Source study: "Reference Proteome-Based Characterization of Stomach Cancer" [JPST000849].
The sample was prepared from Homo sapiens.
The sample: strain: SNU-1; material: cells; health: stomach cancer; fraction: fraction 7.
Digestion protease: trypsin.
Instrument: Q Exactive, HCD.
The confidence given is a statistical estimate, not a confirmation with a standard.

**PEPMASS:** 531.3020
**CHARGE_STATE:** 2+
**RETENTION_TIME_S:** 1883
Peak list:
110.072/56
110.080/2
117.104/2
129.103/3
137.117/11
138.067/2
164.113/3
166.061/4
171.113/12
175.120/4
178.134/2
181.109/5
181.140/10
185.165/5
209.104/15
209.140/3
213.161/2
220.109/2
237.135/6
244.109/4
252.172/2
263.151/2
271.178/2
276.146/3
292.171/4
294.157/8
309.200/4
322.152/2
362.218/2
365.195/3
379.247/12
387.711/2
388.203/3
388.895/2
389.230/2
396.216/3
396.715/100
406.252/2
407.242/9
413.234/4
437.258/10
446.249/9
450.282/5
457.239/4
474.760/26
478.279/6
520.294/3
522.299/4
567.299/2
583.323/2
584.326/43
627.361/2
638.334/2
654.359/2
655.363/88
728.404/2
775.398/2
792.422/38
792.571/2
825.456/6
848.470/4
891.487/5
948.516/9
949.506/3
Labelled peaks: 181.140 y1; 309.200 y2; 437.258 y3; 584.326 y4; 655.363 y5; 792.422 y6; 396.715 y6++; 891.487 y7; 446.249 y7++; 948.516 y8; 474.760 y8++; 171.113 b2; 407.242 b4; 478.279 b5; 164.113 y1-NH3; 292.171 y2-NH3; 567.299 y4-NH3; 638.334 y5-NH3; 775.398 y6-NH3; 388.203 y6-NH3++; 252.172 b3-H2O; 389.230 b4-H2O; 379.247 a4; 450.282 a5; 522.299 precursor-H2O++; 181.109 int(HA-CO); 209.104 int(HA); 209.140 int(VH-CO); 237.135 int(VH); 294.157 int(GVH); 365.195 int(GVHA); 110.072 immonium H
Candidate: IGVHAFQQR[Label:13C(6)] - secure, 99%
Modified residues: a heavy SILAC label on R9
Monoisotopic mass: 1060.5873 Da
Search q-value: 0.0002
Protein match: Ubiquitin-like protein ISG15 (ISG15, P05161)
Protein positions: 36-44
Protein's organism: Homo sapiens
Measured neutral mass: 1060.589 Da
Order not fixed by the main ion series: none